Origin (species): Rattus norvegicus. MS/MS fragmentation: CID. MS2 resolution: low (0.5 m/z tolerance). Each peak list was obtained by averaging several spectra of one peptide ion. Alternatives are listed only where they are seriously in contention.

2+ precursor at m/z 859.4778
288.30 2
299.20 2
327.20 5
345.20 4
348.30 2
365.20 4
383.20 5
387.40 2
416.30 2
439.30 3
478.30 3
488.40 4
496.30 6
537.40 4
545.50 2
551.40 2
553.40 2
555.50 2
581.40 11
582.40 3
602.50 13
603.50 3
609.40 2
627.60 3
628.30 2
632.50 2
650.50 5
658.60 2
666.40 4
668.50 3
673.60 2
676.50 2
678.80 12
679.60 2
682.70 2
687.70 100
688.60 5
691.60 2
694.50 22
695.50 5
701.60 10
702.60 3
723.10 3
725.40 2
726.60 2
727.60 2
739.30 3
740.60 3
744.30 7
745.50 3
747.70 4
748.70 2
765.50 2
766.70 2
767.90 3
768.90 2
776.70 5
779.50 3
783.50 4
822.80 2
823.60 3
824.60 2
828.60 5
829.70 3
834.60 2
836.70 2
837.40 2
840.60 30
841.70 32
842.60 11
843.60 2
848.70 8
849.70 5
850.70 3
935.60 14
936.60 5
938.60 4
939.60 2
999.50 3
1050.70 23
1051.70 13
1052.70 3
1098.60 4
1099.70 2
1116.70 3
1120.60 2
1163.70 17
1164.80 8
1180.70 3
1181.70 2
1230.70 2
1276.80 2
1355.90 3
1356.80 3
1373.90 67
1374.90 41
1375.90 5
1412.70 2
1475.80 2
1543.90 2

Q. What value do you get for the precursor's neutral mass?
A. 1716.941 Da, where the mass equals 2 times (m/z − 1.00728).

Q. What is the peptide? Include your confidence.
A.
1) SGSIPILDSFVNTVLR (prob. 99%)

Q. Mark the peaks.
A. y(12)^2 687.70 | y(12) 1373.90 | y(12) isotope 1374.90 | y(9) 1050.70 | y(10) 1163.70 | y(8) 935.60 | y(9) isotope 1051.70 | y(5) 602.50 | y(12)-H2O^2 678.80 | y(6) 701.60 | y(10) isotope 1164.80 | y(7) 848.70 | b(7)-H2O 650.50 | y(8) isotope 936.60 | b(4)-H2O 327.20 | y(7) isotope 849.70 | b(8) 783.50 | b(4) 345.20 | b(6)-H2O 537.40 | y(4) 488.40 | y(6) isotope 702.60 | b(11) 1116.70 | b(7) 668.50 | y(5) isotope 603.50 | y(12)-H2O 1355.90 | y(11) 1276.80 | b(6) 555.50 | b(8)-H2O 765.50 | y(2) 288.30 | y(3) 387.40 | b(12) 1230.70

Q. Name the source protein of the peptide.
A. BPI fold-containing family B member 1 (Bpifb1, A0JPN3), residues 63 to 78.